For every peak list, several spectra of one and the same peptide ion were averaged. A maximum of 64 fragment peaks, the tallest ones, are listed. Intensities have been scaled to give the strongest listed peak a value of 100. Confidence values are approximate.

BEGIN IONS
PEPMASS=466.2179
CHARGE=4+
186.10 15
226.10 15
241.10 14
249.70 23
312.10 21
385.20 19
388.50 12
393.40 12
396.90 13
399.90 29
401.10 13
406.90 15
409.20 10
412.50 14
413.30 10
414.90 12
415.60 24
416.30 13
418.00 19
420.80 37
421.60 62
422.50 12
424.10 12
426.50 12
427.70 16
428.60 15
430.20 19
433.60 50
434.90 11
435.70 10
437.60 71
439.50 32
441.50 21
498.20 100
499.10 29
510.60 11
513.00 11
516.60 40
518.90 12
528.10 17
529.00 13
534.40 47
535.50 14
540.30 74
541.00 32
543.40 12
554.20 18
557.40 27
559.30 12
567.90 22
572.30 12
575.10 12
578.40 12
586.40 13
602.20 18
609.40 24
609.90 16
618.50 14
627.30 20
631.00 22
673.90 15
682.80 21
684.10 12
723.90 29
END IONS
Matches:
  DKATGEM(+15.99)KEQTEWHR - 99%
Formula: C77H120N24O28S; Calculated mass: 1860.8425 Da; Explained intensity: 38%; Bond coverage: 10 of 14
Ions assigned:
- y3+, 498.20
- y13+++, 540.30
- y12+++, 516.60
- y9+++, 420.80
- b8++, 439.50
- y3+ isotope, 499.10
- y11++, 723.90
- y8++, 557.40
- b10++, 567.90
- y9++, 631.00
- b12++, 682.80
- y2+, 312.10
- y4+, 627.30
- b6+, 602.20
- b2-H2O+, 226.10
- b11++, 618.50
- b4+, 416.30

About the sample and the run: Material from Escherichia coli was analysed. Fragmentation | CID. MS2 resolution: low (0.5 m/z tolerance).